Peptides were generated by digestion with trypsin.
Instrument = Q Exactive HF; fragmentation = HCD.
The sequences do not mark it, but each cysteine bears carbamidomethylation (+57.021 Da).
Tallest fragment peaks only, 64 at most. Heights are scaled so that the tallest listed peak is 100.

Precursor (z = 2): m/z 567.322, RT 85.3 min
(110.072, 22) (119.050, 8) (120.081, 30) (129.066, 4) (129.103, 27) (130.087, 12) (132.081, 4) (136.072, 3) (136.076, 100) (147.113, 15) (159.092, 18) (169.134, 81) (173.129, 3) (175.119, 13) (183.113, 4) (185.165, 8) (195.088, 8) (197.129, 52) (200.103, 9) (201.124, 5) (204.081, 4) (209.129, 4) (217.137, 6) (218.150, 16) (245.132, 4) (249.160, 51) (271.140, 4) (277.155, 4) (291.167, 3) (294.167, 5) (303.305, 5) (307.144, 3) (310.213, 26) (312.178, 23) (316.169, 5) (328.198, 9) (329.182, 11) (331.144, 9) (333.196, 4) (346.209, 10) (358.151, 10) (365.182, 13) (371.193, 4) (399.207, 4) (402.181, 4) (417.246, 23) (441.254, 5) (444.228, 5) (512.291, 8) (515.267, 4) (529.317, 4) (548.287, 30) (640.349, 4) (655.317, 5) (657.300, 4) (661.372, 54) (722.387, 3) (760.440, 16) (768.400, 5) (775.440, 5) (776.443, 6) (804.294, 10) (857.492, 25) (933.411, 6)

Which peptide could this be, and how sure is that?
YIPVLMAQAK
Certainty: almost certain

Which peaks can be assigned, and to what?
- immonium Y, 136.076
- int. PV-CO, 169.134
- y(6), 661.372
- int. PV, 197.129
- a(2), 249.160
- y(5), 548.287
- y(1)-H2O, 129.103
- int. IPV, 310.213
- y(8), 857.492
- y(4), 417.246
- y(7), 760.440
- y(2), 218.150
- y(1), 147.113
- y(1)-NH3, 130.087
- y(3)-NH3, 329.182
- y(3), 346.209
- int. AQ, 200.103
- int. MAQ, 331.144
- y(3)-H2O, 328.198
- int. PVLMA, 512.291
- int. LM-CO, 217.137
- int. PVLM, 441.254
- int. LMAQ, 444.228
- int. LMA, 316.169
- y(2)-NH3, 201.124
- int. MAQA, 402.181
- int. PVLMAQ, 640.349
- int. AQA, 271.140
- int. LM, 245.132
- b(2), 277.155

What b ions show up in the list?
b2.

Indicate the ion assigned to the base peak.
The peak at m/z 136.076 is immonium Y: the immonium ion of tyrosine.

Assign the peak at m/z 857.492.
The identity of the m/z 857.492 peak is y(8): the last 8 residues (PVLMAQAK), charge 1+.